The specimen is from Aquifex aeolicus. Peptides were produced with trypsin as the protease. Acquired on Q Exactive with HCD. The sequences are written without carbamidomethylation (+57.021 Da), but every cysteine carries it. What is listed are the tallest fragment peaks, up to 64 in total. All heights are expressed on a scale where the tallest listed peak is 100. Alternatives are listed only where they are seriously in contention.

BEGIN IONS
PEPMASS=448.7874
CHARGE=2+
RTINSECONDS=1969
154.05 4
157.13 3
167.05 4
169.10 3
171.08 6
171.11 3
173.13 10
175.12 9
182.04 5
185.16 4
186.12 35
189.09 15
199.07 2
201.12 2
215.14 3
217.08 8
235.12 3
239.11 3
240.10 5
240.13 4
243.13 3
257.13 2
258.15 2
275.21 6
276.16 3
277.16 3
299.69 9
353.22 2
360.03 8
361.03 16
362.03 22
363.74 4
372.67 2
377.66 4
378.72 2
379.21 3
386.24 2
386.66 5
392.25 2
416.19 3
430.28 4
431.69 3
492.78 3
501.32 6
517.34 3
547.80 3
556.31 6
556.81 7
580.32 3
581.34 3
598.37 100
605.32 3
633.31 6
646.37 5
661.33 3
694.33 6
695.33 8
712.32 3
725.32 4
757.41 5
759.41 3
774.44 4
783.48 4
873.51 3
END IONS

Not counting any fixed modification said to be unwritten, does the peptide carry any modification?
None.

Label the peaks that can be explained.
b2 171.11
y1 175.12
y6^2+ 299.69
b8-NH3^2+ 353.22
y7^2+ 363.74
y8^2+ 392.25
y4 430.28
y5 501.32
y6-NH3 581.34
y6 598.37
y8 783.48

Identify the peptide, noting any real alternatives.
1. LGKPALAAR (prob. 0.99)

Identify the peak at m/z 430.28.
Assignment for m/z 430.28: y4, i.e. the last 4 residues (LAAR), charge 1+.